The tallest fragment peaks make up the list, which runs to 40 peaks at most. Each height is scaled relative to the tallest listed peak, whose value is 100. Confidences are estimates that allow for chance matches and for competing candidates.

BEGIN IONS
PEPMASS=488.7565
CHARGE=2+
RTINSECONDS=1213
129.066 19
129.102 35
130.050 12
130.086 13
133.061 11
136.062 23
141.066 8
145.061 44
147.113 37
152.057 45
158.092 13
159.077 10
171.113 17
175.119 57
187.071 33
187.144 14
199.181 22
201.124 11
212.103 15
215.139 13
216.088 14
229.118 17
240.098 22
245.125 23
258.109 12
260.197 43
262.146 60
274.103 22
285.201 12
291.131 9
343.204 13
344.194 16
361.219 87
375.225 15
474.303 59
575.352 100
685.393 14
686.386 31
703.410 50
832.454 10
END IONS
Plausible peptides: {"SGEQTIVSR": "very strong"}
Chemical formula: C39H69N13O16; Intensity explained: 58%; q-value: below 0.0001; Protein: Histidine--tRNA ligase (hisS, B4EZT2); Residues: 407-415; Measured neutral mass: 975.498 Da; Order not shown by the fragments: S1-G2, V7-S8
Peaks accounted for: y1 = 175.119, y3 = 361.219, y4 = 474.303, y5 = 575.352, y6 = 703.410, y7 = 832.454, b2 = 145.061, b3 = 274.103, y1-NH3 = 158.092, y2-NH3 = 245.125, y3-NH3 = 344.194, y6-H2O = 685.393, y6-NH3 = 686.386, internal GE-CO = 159.077, internal GE = 187.071, internal TI-CO = 187.144, internal TI = 215.139, internal EQ-H2O = 240.098, internal EQ = 258.109

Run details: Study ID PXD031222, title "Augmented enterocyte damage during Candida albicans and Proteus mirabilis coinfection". The study covers Candida albicans and Proteus mirabilis HI4320. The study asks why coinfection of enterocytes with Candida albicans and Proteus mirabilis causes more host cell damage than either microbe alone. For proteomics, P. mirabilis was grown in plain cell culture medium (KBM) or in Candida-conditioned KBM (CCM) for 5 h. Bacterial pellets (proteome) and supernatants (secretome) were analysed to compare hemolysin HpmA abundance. Sample conditions: strain: HI4320; medium: KBM cell culture medium; treatment: none (unconditioned medium); time: 5 h. Proteins were subjected to digestion with trypsin. Instrument = Q Exactive HF.